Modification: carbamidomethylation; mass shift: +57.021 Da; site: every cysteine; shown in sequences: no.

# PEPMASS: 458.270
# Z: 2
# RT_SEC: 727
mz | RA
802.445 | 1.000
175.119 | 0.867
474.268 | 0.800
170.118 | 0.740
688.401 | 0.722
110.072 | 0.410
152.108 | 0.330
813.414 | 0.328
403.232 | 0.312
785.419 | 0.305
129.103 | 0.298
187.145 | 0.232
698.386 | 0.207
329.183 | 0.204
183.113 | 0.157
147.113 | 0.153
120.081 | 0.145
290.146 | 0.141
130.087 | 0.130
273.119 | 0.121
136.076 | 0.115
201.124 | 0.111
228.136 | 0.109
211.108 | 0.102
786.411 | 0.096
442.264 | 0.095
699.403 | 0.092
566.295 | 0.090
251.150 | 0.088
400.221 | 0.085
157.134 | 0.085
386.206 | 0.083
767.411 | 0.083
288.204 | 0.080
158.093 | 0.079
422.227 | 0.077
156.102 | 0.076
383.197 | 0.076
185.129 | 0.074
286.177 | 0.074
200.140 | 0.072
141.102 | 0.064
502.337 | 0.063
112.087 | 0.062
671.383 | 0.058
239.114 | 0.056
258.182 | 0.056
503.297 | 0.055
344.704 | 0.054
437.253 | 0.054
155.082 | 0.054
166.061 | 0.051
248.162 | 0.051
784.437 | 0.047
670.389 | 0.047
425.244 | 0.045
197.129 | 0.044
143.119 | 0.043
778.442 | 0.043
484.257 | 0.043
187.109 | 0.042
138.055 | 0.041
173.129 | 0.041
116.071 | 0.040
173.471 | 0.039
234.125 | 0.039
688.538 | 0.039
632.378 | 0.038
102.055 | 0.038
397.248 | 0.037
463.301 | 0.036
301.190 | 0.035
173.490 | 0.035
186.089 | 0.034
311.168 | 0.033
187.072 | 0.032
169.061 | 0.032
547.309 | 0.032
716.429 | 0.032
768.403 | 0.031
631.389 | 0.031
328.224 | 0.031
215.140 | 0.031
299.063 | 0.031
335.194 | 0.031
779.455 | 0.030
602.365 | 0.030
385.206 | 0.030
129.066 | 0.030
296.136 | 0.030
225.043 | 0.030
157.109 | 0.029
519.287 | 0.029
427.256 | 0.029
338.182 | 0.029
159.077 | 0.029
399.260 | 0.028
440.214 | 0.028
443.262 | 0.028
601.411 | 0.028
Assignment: INK[hydroxyisobutyryl]ALDR [fairly confident, 90%]
PTMs: hydroxyisobutyrylation on K3
Calculated monoisotopic mass: 914.5185 Da
Bonds covered: 6 of 6
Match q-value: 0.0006
Protein match: Myosin-10 (Myh10, Q61879)
Location: 440-446
Measured neutral mass: 914.525 Da
Residues the ladder does not order: none
Explained peaks: y1 at 175.119 | y2 at 290.146 | y3 at 403.232 | y4 at 474.268 | y5 at 688.401 | y5(2+) at 344.704 | y6 at 802.445 | b2 at 228.136 | b3 at 442.264 | y1-H2O at 157.109 | y1-NH3 at 158.093 | y2-NH3 at 273.119 | y3-NH3 at 386.206 | y5-H2O at 670.389 | y6-H2O at 784.437 | y6-NH3 at 785.419 | b2-NH3 at 211.108 | b3-NH3 at 425.244 | a2 at 200.140 | internal AL-CO at 157.134 | internal AL at 185.129 | internal K[hydroxyisobutyryl]A-CO at 258.182 | internal K[hydroxyisobutyryl]A at 286.177 | internal NK[hydroxyisobutyryl]-CO at 301.190 | internal NK[hydroxyisobutyryl] at 329.183 | internal K[hydroxyisobutyryl]AL at 399.260 | internal NK[hydroxyisobutyryl]A at 400.221 | imm(R-NH3) at 112.087

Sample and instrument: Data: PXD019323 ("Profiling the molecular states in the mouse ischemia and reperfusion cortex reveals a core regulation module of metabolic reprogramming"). Sample from Mus musculus. Proteins were cut into peptides with trypsin. MS/MS on Q Exactive Plus, fragmentation by HCD.